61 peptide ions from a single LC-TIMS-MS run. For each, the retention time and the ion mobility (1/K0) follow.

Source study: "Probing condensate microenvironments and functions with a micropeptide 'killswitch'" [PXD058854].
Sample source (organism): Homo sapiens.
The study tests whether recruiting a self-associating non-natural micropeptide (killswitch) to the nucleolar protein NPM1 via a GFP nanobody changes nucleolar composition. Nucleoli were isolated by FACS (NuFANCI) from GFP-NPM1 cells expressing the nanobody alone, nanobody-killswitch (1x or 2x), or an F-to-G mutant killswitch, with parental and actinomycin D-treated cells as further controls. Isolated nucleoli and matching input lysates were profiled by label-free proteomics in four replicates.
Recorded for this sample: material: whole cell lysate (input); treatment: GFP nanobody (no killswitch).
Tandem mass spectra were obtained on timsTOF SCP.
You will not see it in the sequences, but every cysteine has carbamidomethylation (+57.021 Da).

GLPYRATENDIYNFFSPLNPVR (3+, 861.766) RT 55.0 min; 1/K0 = 0.955
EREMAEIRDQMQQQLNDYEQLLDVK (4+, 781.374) RT 52.7 min; 1/K0 = 0.898
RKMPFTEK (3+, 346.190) RT 13.1 min; 1/K0 = 0.667
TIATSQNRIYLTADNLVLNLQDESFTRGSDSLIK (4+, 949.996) RT 55.1 min; 1/K0 = 1.147
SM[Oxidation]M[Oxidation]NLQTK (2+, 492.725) RT 21.0 min; 1/K0 = 0.829
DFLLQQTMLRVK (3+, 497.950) RT 44.2 min; 1/K0 = 0.765
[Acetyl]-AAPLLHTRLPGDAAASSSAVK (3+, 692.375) RT 37.6 min; 1/K0 = 0.929
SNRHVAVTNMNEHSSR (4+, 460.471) RT 11.2 min; 1/K0 = 0.823
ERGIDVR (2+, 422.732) RT 16.4 min; 1/K0 = 0.774
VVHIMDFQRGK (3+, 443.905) RT 24.5 min; 1/K0 = 0.759
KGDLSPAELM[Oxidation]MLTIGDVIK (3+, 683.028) RT 60.9 min; 1/K0 = 0.902
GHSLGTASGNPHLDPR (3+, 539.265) RT 15.9 min; 1/K0 = 0.875
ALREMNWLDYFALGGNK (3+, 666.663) RT 54.7 min; 1/K0 = 0.919
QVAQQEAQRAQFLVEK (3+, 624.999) RT 27.0 min; 1/K0 = 0.920
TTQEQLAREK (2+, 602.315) RT 11.3 min; 1/K0 = 0.939
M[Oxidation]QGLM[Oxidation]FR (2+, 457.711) RT 32.6 min; 1/K0 = 0.779
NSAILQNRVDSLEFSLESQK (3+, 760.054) RT 42.0 min; 1/K0 = 0.994
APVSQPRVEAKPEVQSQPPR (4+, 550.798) RT 18.2 min; 1/K0 = 0.908
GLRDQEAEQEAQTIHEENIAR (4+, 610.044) RT 24.4 min; 1/K0 = 0.913
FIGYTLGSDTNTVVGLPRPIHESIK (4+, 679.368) RT 42.9 min; 1/K0 = 0.934
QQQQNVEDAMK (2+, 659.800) RT 15.1 min; 1/K0 = 0.976
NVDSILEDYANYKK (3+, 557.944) RT 38.0 min; 1/K0 = 0.844
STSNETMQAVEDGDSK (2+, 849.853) RT 18.1 min; 1/K0 = 1.038
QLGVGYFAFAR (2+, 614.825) RT 44.8 min; 1/K0 = 0.926
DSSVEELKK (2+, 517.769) RT 13.0 min; 1/K0 = 0.848
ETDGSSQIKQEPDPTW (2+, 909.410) RT 27.8 min; 1/K0 = 1.078
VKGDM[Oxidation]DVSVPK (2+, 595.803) RT 19.9 min; 1/K0 = 0.903
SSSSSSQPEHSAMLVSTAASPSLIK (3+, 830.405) RT 35.6 min; 1/K0 = 1.094
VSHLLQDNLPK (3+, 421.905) RT 25.8 min; 1/K0 = 0.739
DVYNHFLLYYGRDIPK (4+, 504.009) RT 42.9 min; 1/K0 = 0.812
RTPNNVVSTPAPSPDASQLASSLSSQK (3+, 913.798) RT 34.8 min; 1/K0 = 1.040
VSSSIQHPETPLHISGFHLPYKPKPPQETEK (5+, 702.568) RT 34.8 min; 1/K0 = 0.989
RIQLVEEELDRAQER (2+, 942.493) RT 30.1 min; 1/K0 = 1.135
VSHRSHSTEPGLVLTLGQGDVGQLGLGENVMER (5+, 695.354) RT 44.7 min; 1/K0 = 0.972
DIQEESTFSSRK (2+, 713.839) RT 16.9 min; 1/K0 = 0.992
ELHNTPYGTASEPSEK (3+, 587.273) RT 15.5 min; 1/K0 = 0.822
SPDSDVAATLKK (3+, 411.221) RT 18.2 min; 1/K0 = 0.731
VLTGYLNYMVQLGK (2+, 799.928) RT 50.8 min; 1/K0 = 1.069
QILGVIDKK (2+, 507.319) RT 24.2 min; 1/K0 = 0.863
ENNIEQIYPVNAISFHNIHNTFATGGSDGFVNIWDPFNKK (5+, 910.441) RT 57.5 min; 1/K0 = 1.093
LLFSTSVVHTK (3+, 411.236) RT 32.4 min; 1/K0 = 0.733
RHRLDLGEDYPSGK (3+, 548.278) RT 16.8 min; 1/K0 = 0.842
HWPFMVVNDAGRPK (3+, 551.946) RT 35.2 min; 1/K0 = 0.860
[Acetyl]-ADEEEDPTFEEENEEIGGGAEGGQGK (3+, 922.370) RT 32.1 min; 1/K0 = 1.093
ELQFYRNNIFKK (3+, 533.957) RT 31.7 min; 1/K0 = 0.778
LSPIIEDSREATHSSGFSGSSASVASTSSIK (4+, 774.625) RT 32.1 min; 1/K0 = 1.042
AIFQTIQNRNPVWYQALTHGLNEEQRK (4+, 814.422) RT 44.9 min; 1/K0 = 1.000
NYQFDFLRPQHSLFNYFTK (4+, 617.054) RT 51.8 min; 1/K0 = 0.903
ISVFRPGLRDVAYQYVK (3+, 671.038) RT 37.7 min; 1/K0 = 0.920
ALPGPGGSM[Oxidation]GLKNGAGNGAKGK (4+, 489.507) RT 32.4 min; 1/K0 = 0.768
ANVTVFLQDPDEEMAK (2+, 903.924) RT 41.4 min; 1/K0 = 1.099
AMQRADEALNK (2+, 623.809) RT 12.9 min; 1/K0 = 0.931
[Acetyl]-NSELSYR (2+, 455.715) RT 22.6 min; 1/K0 = 0.782
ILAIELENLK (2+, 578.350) RT 43.9 min; 1/K0 = 0.921
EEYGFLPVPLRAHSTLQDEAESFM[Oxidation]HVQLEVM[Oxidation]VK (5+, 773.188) RT 57.4 min; 1/K0 = 1.039
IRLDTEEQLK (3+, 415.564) RT 22.8 min; 1/K0 = 0.731
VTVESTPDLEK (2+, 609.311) RT 22.4 min; 1/K0 = 0.902
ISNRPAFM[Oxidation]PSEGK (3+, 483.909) RT 23.1 min; 1/K0 = 0.817
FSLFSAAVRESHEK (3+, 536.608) RT 32.9 min; 1/K0 = 0.831
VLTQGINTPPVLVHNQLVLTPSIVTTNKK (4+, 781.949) RT 46.6 min; 1/K0 = 1.043
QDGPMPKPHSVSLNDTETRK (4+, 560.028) RT 18.6 min; 1/K0 = 0.877